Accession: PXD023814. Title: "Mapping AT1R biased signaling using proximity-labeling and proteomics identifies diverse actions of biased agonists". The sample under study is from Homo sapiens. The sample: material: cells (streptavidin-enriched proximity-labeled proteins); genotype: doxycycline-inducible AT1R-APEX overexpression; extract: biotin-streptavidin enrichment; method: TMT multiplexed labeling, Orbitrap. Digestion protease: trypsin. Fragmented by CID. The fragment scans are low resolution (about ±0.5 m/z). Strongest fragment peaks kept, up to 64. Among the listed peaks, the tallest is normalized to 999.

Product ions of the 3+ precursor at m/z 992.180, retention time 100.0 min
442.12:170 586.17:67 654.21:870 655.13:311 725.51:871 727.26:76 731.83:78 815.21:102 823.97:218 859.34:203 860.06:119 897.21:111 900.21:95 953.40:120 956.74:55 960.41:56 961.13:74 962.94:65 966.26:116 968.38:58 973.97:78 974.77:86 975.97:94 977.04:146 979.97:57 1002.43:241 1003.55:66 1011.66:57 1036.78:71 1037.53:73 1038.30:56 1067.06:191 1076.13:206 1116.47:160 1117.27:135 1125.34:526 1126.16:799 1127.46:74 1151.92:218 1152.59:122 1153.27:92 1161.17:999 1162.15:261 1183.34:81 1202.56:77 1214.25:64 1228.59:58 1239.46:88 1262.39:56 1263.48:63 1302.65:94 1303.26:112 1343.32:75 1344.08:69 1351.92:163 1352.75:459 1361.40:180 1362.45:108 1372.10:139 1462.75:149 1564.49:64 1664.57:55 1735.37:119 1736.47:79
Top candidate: [+229.1629]-AVALGFEDTEVTTTAGGTAEVAPDAVPR - probable
PTMs: a TMT 6/10/11-plex tag on the N-terminus
Theoretical neutral mass: 2973.5134 Da
Cleavages seen: 14 of 27
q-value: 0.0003
Protein: Adenylate cyclase type 6 (ADCY6, O43306)
Residues: 86-113
Neutral mass: 2973.518 Da
Stretches of unproven order: A1-E10, G17-T18, P23-D24, P27-R28
Fragment matches:
442.12 170 y4+
586.17 67 unknown
654.21 870 y6+
655.13 311 y6+ iso1
725.51 871 y7+
727.26 76 unknown
731.83 78 unknown
815.21 102 unknown
823.97 218 b14-H2O++
859.34 203 b15-H2O++
860.06 119 unknown
897.21 111 b16++
900.21 95 unknown
953.40 120 y9+
956.74 55 unknown
960.41 56 unknown
961.13 74 unknown
962.94 65 y20-H2O++
966.26 116 unknown
968.38 58 unknown
973.97 78 unknown
974.77 86 unknown
975.97 94 b18++
977.04 146 unknown
979.97 57 unknown
1002.43 241 b19-H2O++
1003.55 66 unknown
1011.66 57 b19++
1036.78 71 unknown
1037.53 73 unknown
1038.30 56 unknown
1067.06 191 b20-H2O++
1076.13 206 b20++
1116.47 160 b21-H2O++ or b9-NH3+
1117.27 135 unknown
1125.34 526 y11+ or b21++
1126.16 799 unknown
1127.46 74 unknown
1151.92 218 b22-H2O++
1152.59 122 unknown
1153.27 92 unknown
1161.17 999 b22++
1162.15 261 unknown
1183.34 81 unknown
1202.56 77 unknown
1214.25 64 unknown
1228.59 58 unknown
1239.46 88 y13+
1262.39 56 b10+
1263.48 63 unknown
1302.65 94 b25++
1303.26 112 unknown
1343.32 75 unknown
1344.08 69 unknown
1351.92 163 b26++
1352.75 459 unknown
1361.40 180 b11+
1362.45 108 b11+ iso1
1372.10 139 unknown
1462.75 149 b12+
1564.49 64 unknown
1664.57 55 b14+
1735.37 119 unknown
1736.47 79 unknown